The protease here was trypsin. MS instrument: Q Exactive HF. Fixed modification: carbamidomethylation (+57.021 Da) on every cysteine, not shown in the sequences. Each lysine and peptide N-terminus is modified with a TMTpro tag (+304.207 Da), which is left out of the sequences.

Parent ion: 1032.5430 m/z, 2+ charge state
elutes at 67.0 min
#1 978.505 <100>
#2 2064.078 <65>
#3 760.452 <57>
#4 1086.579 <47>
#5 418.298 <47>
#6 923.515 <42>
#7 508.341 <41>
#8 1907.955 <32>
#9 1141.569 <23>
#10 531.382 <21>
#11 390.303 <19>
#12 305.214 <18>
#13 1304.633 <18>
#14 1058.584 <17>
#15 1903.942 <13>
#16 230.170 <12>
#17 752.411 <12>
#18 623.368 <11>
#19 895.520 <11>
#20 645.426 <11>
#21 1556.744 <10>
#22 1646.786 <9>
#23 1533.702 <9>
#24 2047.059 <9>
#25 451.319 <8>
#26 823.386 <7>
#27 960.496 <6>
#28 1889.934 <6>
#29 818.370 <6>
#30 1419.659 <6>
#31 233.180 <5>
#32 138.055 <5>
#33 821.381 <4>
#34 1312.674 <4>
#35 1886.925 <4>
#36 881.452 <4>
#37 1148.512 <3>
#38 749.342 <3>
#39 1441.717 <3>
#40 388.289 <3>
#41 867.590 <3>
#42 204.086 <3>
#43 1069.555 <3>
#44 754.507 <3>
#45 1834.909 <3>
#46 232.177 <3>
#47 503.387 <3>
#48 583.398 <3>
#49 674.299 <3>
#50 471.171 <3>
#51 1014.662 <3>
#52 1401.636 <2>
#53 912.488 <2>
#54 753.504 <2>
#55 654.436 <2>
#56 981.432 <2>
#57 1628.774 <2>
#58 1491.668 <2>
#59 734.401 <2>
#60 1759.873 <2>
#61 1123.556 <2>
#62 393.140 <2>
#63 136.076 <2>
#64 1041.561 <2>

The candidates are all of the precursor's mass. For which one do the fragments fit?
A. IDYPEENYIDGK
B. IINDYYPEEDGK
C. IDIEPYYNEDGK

B, sequence IINDYYPEEDGK. Ion types: b and y; matched: 7 for A, 20 for B and 9 for C.

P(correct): 99%
Peak annotations:
  451.319 y1 +K
  508.341 y2 +G
  623.368 y3 +D
  752.411 y4 +E
  881.452 y5 +E
  978.505 y6 +P
  1141.569 y7 +Y
  1304.633 y8 +Y
  1419.659 y9 +D
  1533.702 y10 +N
  1646.786 y11 +I
  418.298 b1 +I
  531.382 b2 +I
  645.426 b3 +N
  760.452 b4 +D
  923.515 b5 +Y
  1086.579 b6 +Y
  1312.674 b8 +PE
  1441.717 b9 +E
  1556.744 b10 +D
  734.401 y4-H2O
  960.496 y6-H2O
  1123.556 y7-H2O
  1401.636 y9-H2O
  1628.774 y11-H2O
  1069.555 b6-NH3
  390.303 a1
  503.387 a2
  895.520 a5
  1058.584 a6
  2064.078 precursor
  393.140 int NDY
  471.171 int PEED
  136.076 imm. Y
  305.214 intact tag